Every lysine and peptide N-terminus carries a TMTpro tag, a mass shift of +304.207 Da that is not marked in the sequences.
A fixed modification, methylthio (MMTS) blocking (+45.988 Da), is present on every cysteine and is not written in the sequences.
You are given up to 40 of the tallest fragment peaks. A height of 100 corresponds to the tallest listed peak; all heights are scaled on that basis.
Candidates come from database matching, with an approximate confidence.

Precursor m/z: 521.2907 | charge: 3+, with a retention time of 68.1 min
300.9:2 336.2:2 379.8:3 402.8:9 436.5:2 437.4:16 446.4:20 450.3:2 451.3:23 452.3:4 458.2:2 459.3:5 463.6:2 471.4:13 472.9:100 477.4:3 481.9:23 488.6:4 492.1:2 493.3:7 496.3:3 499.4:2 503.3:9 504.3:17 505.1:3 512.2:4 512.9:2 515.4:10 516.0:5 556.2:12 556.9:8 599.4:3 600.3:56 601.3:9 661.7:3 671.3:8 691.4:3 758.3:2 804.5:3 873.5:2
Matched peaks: 451.3 [y1 +K] | 600.3 [y2 +C] | 671.3 [y3 +A] | 336.2 [y3²⁺] | 758.3 [y4 +S] | 379.8 [y4²⁺] | 436.5 [y5²⁺ +L] | 691.4 [b4] | 804.5 [b5 +L] | 402.8 [b5²⁺] | 446.4 [b6²⁺ +S] | 481.9 [b7²⁺ +A] | 556.2 [b8²⁺ +C] | 873.5 [b6-H2O] | 437.4 [b6-H2O²⁺] | 472.9 [b7-H2O²⁺] | 515.4 [precursor-H2O³⁺] | 452.3 [y1 13C] | 601.3 [y2 13C]
Match: GLTDLSACK [confident]
Modifications: only the fixed ones
Formula: C54[13C]14H118N12[15N]4O20S2
Matched intensity: 75%
Bond coverage: 5 of 8
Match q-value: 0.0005

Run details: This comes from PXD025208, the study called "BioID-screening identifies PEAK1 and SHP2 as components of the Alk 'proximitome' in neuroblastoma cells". The sample under study is from Homo sapiens. Experimental condition: strain: neuroblastoma cell line expressing inducible ALK-BirA*; material: cells; extract: streptavidin pull-down of biotinylated proteins. Proteolysis: trypsin. MS/MS on Orbitrap Fusion Lumos, fragmentation by CID. MS2 resolution: low (0.5 m/z tolerance).